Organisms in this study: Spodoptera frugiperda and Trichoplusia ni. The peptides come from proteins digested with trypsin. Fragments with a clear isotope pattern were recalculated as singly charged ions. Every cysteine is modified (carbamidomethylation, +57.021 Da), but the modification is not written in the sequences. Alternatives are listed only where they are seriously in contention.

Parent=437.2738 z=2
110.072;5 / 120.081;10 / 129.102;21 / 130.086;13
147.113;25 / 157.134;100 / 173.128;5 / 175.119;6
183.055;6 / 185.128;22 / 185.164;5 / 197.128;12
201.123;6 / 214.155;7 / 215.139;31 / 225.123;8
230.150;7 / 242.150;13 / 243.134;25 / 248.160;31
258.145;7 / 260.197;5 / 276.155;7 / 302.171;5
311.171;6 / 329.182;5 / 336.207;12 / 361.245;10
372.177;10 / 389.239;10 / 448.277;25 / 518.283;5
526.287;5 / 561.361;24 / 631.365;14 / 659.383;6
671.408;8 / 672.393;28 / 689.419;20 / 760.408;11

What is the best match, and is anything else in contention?
ALQLSLTK
Confidence: 0.99

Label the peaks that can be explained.
* 129.102 = y(1)-H2O
* 130.086 = y(1)-NH3
* 147.113 = y(1)
* 157.134 = a(2)
* 173.128 = LS-CO internal
* 185.128 = b(2)
* 197.128 = LT-H2O internal
* 201.123 = LS internal
* 214.155 = LQ-CO internal
* 215.139 = LT internal
* 230.150 = y(2)-H2O
* 242.150 = LQ internal
* 248.160 = y(2)
* 302.171 = SLT internal
* 311.171 = QLS-H2O internal
* 329.182 = QLS internal
* 336.207 = y(6)-H2O^2
* 361.245 = y(3)
* 448.277 = y(4)
* 561.361 = y(5)
* 671.408 = y(6)-H2O
* 672.393 = y(6)-NH3
* 689.419 = y(6)

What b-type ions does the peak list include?
b2.